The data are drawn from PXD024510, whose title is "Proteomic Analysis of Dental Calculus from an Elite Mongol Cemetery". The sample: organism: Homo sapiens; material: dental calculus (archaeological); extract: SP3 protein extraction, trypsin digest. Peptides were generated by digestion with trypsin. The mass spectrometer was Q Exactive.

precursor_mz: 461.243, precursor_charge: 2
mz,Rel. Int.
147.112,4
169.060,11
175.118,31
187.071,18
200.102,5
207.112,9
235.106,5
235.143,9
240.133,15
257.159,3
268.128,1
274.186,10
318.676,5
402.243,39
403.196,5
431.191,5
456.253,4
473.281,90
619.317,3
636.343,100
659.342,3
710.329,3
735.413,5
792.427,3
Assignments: 175.118 y1 +R | 274.186 y2 +V | 402.243 y3 +Q | 473.281 y4 +A | 636.343 y5 +Y | 318.676 y5^2 | 735.413 y6 +V | 792.427 y7 +G | 187.071 b2 +EG | 257.159 y2-NH3 | 456.253 y4-NH3 | 619.317 y5-NH3 | 169.060 b2-H2O | 268.128 b3-H2O | 431.191 b4-H2O | 200.102 internal-AQ | 207.112 internal-YA-CO | 235.106 internal-YA
Possible sequences:
  EGVYAQVR (almost certain, 99%)
PTMs: none; Chemical formula: C40H64N12O13; Calculated mass: 920.4716 Da; Cleavages seen: 7 of 7; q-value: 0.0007